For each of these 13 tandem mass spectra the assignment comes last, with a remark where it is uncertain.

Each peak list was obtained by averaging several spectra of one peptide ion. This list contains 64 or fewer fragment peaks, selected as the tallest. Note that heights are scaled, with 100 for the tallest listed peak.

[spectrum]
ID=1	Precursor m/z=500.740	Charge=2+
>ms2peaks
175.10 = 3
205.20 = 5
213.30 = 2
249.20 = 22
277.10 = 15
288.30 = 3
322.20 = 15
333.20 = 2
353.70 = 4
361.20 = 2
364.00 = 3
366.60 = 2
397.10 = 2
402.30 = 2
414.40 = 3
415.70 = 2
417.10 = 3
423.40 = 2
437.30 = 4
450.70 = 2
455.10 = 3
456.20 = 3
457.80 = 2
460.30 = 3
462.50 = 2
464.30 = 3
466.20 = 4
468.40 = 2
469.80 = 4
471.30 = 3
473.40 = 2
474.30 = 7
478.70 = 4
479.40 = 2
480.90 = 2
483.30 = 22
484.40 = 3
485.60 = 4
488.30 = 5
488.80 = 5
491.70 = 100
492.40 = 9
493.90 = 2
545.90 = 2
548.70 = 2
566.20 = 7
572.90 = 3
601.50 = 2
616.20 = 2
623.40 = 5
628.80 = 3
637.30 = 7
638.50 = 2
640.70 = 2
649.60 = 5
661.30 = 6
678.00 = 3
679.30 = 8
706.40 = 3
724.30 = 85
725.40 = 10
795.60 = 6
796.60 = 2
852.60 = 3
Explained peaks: 175.10 -> y1 | 249.20 -> a2 | 277.10 -> b2 | 322.20 -> y2 | 437.30 -> y3 | 491.70 -> parent-H2O++ | 566.20 -> y4 | 637.30 -> y5 | 661.30 -> b6-H2O | 679.30 -> b6 | 706.40 -> y6-H2O | 724.30 -> y6 | 725.40 -> y6 13C
Best match: YLSAEDFR
Probability correct: 99%
Modifications: none

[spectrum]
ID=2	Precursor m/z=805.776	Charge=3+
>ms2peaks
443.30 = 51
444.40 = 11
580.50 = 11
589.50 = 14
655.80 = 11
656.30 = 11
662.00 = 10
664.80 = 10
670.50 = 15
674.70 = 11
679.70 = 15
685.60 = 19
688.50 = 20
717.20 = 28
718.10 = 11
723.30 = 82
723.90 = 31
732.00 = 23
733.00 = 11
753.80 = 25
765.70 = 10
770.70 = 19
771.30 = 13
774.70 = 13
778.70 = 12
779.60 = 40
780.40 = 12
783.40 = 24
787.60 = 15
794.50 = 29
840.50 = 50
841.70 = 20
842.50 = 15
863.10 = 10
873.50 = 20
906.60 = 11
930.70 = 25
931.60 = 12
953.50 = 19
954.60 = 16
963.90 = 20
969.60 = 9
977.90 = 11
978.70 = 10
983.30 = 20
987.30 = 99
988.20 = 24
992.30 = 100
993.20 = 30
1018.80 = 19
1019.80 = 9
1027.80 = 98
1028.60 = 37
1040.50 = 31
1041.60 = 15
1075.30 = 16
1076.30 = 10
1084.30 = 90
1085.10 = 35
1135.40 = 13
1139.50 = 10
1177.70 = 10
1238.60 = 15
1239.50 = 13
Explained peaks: 443.30 -> y4 | 444.40 -> y4 13C | 589.50 -> y11++ | 670.50 -> y6 | 688.50 -> b13++ or y13++ | 723.90 -> y14++ | 732.00 -> b14++ | 779.60 -> b15-H2O++ | 783.40 -> y7 | 840.50 -> y8 | 873.50 -> b17++ | 906.60 -> y17++ | 930.70 -> b18++ | 953.50 -> y9 | 963.90 -> y18++ | 969.60 -> b9 | 987.30 -> b19++ | 992.30 -> y19++ | 1027.80 -> y20++ | 1040.50 -> y10 or b10 | 1084.30 -> y21++ | 1135.40 -> b22++ | 1139.50 -> b11 | 1177.70 -> y11 | 1238.60 -> b12 | 1239.50 -> b12 13C
Best match: TFLAGNEVHAVVHSLGLNIPAQK
Probability correct: 99%
Modifications: none

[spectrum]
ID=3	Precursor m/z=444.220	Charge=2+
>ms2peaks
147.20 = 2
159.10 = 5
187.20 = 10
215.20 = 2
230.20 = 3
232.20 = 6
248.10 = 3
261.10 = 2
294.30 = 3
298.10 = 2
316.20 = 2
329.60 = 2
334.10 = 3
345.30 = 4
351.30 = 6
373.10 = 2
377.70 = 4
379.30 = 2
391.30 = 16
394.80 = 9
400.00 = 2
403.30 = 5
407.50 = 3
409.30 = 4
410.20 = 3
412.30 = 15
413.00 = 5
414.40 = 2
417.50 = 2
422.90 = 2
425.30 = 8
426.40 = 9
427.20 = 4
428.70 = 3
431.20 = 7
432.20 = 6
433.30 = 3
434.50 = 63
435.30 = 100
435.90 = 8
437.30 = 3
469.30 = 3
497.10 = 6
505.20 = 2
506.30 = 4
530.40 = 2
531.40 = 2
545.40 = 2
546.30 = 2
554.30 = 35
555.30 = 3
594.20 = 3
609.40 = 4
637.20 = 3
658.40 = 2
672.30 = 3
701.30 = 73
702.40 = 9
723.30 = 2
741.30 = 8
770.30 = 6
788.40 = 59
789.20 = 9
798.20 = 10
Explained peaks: 159.10 -> a2 | 187.20 -> b2 | 294.30 -> y2 | 334.10 -> b3 | 391.30 -> y3 | 394.80 -> y6++ | 435.30 -> parent-H2O++ | 554.30 -> y4 | 555.30 -> y4 13C | 594.20 -> b5 | 701.30 -> y5 | 702.40 -> y5 13C | 723.30 -> b6-H2O | 741.30 -> b6 | 770.30 -> y6-H2O | 788.40 -> y6
Best match: VSM[Oxidation]YPFK
Probability correct: 99%
Modifications: oxidation on M3

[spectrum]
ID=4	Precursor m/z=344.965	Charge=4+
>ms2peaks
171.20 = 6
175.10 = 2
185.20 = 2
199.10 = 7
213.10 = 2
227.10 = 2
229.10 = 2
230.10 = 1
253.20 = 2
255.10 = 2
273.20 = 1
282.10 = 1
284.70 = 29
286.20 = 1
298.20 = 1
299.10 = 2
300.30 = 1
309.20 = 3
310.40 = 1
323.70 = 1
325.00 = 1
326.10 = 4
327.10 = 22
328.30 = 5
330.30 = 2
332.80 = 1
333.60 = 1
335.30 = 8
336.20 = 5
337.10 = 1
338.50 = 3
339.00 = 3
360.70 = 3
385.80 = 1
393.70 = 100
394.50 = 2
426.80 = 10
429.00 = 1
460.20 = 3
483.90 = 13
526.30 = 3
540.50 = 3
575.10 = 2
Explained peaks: 171.20 -> a2 | 199.10 -> b2 | 284.70 -> y8+++ | 327.10 -> y3-H2O or y6++ | 393.70 -> y11+++ | 460.20 -> b9++ | 483.90 -> y9++ | 526.30 -> b5 | 540.50 -> y10++
Best match: VVVIDAKGHLLGR
Probability correct: 99%
Modifications: none

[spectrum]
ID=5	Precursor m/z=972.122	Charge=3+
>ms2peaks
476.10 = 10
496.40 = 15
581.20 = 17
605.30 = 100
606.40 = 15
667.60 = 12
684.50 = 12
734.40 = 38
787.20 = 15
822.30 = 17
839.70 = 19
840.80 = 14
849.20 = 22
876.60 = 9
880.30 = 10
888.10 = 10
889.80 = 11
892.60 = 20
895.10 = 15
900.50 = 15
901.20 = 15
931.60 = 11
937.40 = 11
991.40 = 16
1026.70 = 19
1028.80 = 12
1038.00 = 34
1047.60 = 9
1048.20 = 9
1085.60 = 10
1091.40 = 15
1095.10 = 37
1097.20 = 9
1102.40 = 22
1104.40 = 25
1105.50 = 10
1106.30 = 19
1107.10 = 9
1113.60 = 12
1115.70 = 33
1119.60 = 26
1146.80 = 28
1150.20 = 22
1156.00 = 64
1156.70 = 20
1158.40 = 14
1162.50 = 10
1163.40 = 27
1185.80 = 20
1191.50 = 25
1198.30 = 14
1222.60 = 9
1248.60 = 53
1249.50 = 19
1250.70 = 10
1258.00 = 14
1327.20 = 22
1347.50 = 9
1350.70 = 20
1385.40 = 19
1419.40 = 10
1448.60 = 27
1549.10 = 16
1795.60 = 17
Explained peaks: 496.40 -> y8++ | 605.30 -> y5 | 606.40 -> y5 13C | 734.40 -> y6 | 849.20 -> b15++ | 900.50 -> y15++ | 991.40 -> y8 | 1038.00 -> y17++ | 1085.60 -> y18-H2O++ | 1091.40 -> b19++ | 1115.70 -> b10 | 1119.60 -> y9 | 1146.80 -> b20-H2O++ | 1156.00 -> b20++ | 1327.20 -> b23++ | 1350.70 -> y23++
Best match: TIAELAQLFQDM[Oxidation]ATM[Oxidation]VQEQEPM[Oxidation]VDK
Probability correct: 90%
Modifications: oxidation on M12, oxidation on M15 and oxidation on M22

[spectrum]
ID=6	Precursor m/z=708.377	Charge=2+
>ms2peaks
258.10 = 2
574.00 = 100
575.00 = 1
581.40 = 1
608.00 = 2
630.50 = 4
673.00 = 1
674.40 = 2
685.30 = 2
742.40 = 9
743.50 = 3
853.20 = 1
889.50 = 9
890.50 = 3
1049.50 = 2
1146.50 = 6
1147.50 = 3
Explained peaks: 574.00 -> y11++ | 630.50 -> y12++ | 674.40 -> b6 | 685.30 -> y7 | 742.40 -> y8 | 743.50 -> y8 13C | 889.50 -> y9 | 890.50 -> y9 13C | 1049.50 -> y10 | 1146.50 -> y11 | 1147.50 -> y11 13C
Best match: VGIPC[Carbamidomethyl]FGPSALAAR
Probability correct: 90%
Modifications: carbamidomethylation on C5

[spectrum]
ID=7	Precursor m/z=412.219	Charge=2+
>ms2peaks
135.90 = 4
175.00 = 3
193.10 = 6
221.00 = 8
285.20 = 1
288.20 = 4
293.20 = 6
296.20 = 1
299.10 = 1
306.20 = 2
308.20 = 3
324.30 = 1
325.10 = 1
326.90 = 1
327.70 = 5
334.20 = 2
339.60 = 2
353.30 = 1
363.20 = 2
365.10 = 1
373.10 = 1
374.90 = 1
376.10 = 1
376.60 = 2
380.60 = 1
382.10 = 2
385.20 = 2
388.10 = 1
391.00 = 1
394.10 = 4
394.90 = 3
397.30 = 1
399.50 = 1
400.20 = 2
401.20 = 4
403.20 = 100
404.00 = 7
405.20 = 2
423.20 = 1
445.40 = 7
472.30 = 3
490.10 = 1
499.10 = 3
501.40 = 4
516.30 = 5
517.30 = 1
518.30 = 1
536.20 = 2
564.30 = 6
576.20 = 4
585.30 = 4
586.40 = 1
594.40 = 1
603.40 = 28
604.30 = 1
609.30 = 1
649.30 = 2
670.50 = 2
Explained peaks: 175.00 -> y1 | 193.10 -> a2 | 221.00 -> b2 | 288.20 -> y2 | 308.20 -> b3 | 401.20 -> y3 | 403.20 -> parent-H2O++ | 516.30 -> y4 | 517.30 -> y4 13C | 536.20 -> b5 | 585.30 -> y5-H2O | 586.40 -> y5-H2O 13C | 603.40 -> y5 | 604.30 -> y5 13C | 649.30 -> b6
Best match: GYSDLIR
Probability correct: 55%
Competing matches: YGSDIIR (10%)

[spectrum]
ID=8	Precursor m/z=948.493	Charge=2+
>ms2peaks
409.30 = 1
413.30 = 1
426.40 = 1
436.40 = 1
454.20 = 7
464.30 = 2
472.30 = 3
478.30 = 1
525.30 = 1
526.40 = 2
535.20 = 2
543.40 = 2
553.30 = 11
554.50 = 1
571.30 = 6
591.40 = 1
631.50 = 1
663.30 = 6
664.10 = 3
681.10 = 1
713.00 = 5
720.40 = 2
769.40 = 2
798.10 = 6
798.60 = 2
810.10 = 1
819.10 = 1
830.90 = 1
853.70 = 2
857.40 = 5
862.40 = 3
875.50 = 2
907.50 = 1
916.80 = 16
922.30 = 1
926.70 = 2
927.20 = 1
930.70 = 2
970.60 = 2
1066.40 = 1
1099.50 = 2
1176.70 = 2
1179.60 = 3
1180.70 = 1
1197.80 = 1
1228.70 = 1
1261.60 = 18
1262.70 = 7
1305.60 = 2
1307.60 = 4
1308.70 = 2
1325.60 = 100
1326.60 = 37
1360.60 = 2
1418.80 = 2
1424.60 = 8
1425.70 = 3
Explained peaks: 454.20 -> b5-H2O | 472.30 -> b5 | 543.40 -> a6 | 553.30 -> b6-H2O | 571.30 -> b6 | 663.30 -> y11++ | 713.00 -> y12++ | 798.10 -> y14++ | 857.40 -> y7 | 862.40 -> y15++ | 970.60 -> y8 | 1307.60 -> y11-H2O | 1325.60 -> y11 | 1326.60 -> y11 13C | 1418.80 -> b13 | 1424.60 -> y12 | 1425.70 -> y12 13C
Best match: TAEGLVPEEIHEIM[Oxidation]ALK
Probability correct: 99%
Modifications: oxidation on M14

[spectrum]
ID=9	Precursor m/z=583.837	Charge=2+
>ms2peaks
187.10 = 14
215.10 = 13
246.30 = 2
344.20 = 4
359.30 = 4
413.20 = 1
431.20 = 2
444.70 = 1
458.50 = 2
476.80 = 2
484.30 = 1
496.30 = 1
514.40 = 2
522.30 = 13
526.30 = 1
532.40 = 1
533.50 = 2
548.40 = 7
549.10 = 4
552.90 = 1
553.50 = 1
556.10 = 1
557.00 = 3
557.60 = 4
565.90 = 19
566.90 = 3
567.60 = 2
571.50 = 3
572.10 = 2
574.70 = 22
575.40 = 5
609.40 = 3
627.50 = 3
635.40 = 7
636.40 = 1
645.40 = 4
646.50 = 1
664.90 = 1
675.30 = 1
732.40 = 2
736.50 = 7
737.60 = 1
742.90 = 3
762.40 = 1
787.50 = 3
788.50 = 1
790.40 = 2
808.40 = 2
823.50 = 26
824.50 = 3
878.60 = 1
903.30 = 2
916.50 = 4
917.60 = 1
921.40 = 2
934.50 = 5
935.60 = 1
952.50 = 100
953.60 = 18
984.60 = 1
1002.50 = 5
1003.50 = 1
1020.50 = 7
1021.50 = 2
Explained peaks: 187.10 -> a2 | 215.10 -> b2 | 344.20 -> b3 | 359.30 -> y3 | 522.30 -> y4 | 574.70 -> parent-H2O++ | 635.40 -> y5 | 636.40 -> y5 13C | 645.40 -> b6 | 646.50 -> b6 13C | 736.50 -> y6 | 737.60 -> y6 13C | 823.50 -> y7 | 824.50 -> y7 13C | 921.40 -> b8 | 934.50 -> y8-H2O | 952.50 -> y8 | 953.60 -> y8 13C | 1002.50 -> b9-H2O | 1003.50 -> b9-H2O 13C | 1020.50 -> b9 | 1021.50 -> b9 13C
Best match: TLESTLYLVK
Probability correct: 99%
Modifications: none

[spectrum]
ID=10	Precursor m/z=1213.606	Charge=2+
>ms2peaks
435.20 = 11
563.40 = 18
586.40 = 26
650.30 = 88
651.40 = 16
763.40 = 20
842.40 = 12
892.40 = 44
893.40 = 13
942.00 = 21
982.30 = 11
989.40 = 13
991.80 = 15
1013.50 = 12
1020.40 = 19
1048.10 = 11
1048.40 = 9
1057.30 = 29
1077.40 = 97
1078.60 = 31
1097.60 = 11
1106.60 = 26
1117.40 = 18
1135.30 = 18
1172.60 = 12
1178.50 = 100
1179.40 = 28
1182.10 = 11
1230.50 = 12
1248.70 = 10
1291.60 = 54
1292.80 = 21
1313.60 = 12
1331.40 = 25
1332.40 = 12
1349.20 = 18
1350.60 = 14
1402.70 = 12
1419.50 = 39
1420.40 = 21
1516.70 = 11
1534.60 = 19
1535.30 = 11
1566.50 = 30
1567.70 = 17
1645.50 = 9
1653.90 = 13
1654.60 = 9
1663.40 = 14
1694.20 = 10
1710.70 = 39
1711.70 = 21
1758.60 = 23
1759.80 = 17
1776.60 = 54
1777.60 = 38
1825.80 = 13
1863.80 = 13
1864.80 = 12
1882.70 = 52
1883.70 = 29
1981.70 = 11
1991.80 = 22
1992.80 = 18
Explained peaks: 435.20 -> y3 | 563.40 -> y4 | 650.30 -> y5 | 651.40 -> y5 13C | 763.40 -> y6 | 842.40 -> b9-H2O | 892.40 -> y7 | 893.40 -> y7 13C | 942.00 -> y17++ | 989.40 -> b10-H2O | 1020.40 -> y8 | 1077.40 -> y9 | 1078.60 -> y9 13C | 1097.60 -> y20-H2O++ | 1106.60 -> y20++ | 1117.40 -> b11-H2O | 1135.30 -> b11 | 1178.50 -> y10 | 1179.40 -> y10 13C | 1230.50 -> b12-H2O | 1248.70 -> b12 | 1291.60 -> y11 | 1331.40 -> b13-H2O | 1332.40 -> b13-H2O 13C | 1419.50 -> y12 | 1420.40 -> y12 13C | 1516.70 -> b15-H2O | 1534.60 -> b15 | 1566.50 -> y13 | 1567.70 -> y13 13C | 1653.90 -> y14 | 1710.70 -> y15 | 1711.70 -> y15 13C | 1758.60 -> b17-H2O | 1776.60 -> b17 | 1777.60 -> b17 13C | 1825.80 -> y16 | 1863.80 -> b18 | 1864.80 -> b18 13C | 1882.70 -> y17 | 1883.70 -> y17 13C | 1981.70 -> y18 | 1991.80 -> b19 | 1992.80 -> b19 13C
Best match: TIVMVGDGSFQLTGQEISQM[Oxidation]IR
Probability correct: 99%
Modifications: oxidation on M20

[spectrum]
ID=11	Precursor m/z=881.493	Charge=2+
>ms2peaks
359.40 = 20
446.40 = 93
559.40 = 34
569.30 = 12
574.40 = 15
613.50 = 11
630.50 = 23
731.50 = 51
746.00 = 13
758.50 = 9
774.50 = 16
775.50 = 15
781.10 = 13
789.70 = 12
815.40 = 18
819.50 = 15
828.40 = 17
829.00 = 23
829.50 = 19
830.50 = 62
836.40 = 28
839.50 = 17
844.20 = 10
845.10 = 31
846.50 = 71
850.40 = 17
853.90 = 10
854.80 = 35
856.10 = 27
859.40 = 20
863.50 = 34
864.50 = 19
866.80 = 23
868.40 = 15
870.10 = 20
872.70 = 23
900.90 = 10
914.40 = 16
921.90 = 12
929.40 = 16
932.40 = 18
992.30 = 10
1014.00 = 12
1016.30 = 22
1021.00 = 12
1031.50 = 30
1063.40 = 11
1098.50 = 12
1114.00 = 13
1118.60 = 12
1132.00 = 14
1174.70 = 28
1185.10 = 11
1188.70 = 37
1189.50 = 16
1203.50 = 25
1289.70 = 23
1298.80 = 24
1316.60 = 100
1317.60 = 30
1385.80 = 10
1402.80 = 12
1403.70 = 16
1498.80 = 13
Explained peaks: 359.40 -> y3 | 446.40 -> y4 | 559.40 -> y5 | 574.40 -> b5 | 613.50 -> b6-H2O or y6-NH3 | 630.50 -> y6 | 731.50 -> y7 | 815.40 -> b8-H2O | 830.50 -> y8 | 872.70 -> parent-H2O++ | 914.40 -> b9-H2O | 929.40 -> y9 | 932.40 -> b9 | 1031.50 -> b10 | 1188.70 -> y12 | 1189.50 -> y12 13C | 1203.50 -> b12 | 1289.70 -> y13 | 1298.80 -> b13-H2O | 1316.60 -> b13 | 1317.60 -> b13 13C | 1385.80 -> b14-H2O or y14-NH3 | 1402.80 -> y14 | 1403.70 -> b14 | 1498.80 -> b15-H2O
Best match: VIM[Oxidation]ITGDSVVTAISIAR
Probability correct: 99%
Modifications: oxidation on M3

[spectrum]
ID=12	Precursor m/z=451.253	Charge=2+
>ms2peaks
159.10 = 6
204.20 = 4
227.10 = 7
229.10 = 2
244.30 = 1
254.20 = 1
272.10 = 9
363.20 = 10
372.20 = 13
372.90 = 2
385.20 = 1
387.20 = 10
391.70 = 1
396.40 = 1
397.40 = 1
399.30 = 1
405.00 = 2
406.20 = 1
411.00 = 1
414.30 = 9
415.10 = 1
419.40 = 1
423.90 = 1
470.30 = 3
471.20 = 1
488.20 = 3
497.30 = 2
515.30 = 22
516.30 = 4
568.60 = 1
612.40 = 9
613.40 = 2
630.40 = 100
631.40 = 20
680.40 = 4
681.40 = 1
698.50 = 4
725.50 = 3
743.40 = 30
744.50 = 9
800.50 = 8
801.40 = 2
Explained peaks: 159.10 -> b2 | 204.20 -> y2 | 272.10 -> b3 | 363.20 -> y7-H2O++ | 372.20 -> y7++ | 387.20 -> b4 | 414.30 -> y4 | 415.10 -> y4 13C | 470.30 -> b5-H2O | 488.20 -> b5 | 515.30 -> y5 | 516.30 -> y5 13C | 612.40 -> y6-H2O | 630.40 -> y6 | 631.40 -> y6 13C | 680.40 -> b7-H2O | 681.40 -> b7-H2O 13C | 698.50 -> b7 | 725.50 -> y7-H2O | 743.40 -> y7 | 744.50 -> y7 13C | 800.50 -> y8 | 801.40 -> y8 13C
Best match: TGIDTPLGK
Probability correct: 99%
Modifications: none

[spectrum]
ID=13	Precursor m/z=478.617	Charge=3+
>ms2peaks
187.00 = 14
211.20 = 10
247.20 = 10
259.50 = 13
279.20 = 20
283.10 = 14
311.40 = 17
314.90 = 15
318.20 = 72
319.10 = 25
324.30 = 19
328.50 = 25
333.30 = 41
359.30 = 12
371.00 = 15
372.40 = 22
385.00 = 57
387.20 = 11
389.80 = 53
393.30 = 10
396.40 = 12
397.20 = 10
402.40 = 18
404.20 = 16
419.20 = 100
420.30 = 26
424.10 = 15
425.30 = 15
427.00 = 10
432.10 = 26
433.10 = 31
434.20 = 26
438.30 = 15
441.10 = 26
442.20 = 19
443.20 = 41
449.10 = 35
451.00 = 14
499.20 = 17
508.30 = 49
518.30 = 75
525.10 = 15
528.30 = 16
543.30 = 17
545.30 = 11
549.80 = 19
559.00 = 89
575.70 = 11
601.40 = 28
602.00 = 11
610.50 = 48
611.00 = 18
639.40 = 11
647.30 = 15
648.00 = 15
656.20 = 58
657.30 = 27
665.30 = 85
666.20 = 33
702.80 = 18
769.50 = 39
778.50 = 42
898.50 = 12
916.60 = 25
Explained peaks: 318.20 -> y3 | 333.30 -> y6++ | 389.80 -> y7++ | 419.20 -> y4 | 420.30 -> y4 13C | 438.30 -> b4-H2O | 508.30 -> b9++ | 518.30 -> y5 | 543.30 -> b5 | 559.00 -> b10++ | 610.50 -> y11++ | 665.30 -> y6 | 666.20 -> y6 13C | 769.50 -> b7 | 778.50 -> y7 | 916.60 -> b8
Best match: TILQSILFVTGNK
Probability correct: 99%
Modifications: none

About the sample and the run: Sample organism: Schizosaccharomyces pombe. Fragmentation: CID. MS2 resolution: low (0.5 m/z tolerance).